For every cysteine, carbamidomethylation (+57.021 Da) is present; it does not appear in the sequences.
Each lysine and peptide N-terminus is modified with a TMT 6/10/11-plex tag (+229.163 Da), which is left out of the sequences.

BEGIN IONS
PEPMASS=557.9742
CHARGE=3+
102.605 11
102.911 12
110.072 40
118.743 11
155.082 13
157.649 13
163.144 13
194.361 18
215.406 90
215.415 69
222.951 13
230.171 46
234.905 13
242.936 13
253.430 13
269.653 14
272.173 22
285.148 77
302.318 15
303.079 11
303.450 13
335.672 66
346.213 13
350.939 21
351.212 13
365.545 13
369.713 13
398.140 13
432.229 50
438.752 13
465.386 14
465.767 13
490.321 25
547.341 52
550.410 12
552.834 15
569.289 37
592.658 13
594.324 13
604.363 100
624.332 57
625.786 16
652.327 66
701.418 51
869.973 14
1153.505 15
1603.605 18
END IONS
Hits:
1) SDHTLTSPGGGGK 99%
PTMs: only the fixed ones
Monoisotopic mass: 1670.8993 Da
Precursor mass error: +0.9 ppm
Explained intensity: 50%
Backbone bonds with an ion: 7 of 12
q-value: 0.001
Residues the ladder does not order: S1-D2, L5-S7, G11-K13
What each peak is:
- 604.363: y5
- 285.148: b3^2+
- 335.672: b4^2+
- 652.327: b4-H2O
- 547.341: y4
- 701.418: y6
- 432.229: b2
- 230.171: intact tag
- 110.072: imm H
- 569.289: b3
- 490.321: y3
- 351.212: y6^2+
- 155.082: int(PG)

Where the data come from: The sample was obtained from Homo sapiens. Experimental condition: strain: iPSC line with NKX2-1 GFP and SFTPC tdTomato reporters; material: iPSC-derived alveolar epithelial type 2 cells; genotype: doxycycline-inducible KRAS G12D in AAVS1; extract: whole proteome; tmt mix: doxycycline vs vehicle. Cleavage enzyme: trypsin. What were the spectra measured on? Q Exactive HF-X. Fragment m/z values are singly charged equivalents where a charge could be assigned, and as recorded otherwise.